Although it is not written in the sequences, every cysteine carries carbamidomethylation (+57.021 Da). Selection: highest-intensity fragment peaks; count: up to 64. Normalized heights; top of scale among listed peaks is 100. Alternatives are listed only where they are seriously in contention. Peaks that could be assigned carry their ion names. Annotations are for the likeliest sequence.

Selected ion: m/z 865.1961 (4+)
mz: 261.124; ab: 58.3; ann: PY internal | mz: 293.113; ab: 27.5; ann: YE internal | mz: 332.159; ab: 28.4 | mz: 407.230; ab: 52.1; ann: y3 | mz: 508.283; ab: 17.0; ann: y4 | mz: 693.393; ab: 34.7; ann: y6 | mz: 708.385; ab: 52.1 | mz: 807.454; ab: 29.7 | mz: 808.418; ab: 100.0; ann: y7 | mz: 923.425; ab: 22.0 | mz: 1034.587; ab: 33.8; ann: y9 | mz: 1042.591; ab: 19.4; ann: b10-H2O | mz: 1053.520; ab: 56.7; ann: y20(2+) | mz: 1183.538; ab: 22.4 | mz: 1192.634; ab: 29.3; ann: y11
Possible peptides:
#1 TTLFNLLTGVYEPSEGSVELDGTLLN(deam)GKTPYK | 60%
Precursor neutral mass: 3456.755 Da

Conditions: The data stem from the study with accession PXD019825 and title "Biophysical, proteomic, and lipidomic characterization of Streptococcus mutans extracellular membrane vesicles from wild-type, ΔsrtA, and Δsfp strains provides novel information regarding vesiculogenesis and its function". Taxon: Streptococcus mutans serotype C. Cleavage enzyme: trypsin. The mass spectrometer used for acquisition was Q Exactive HF.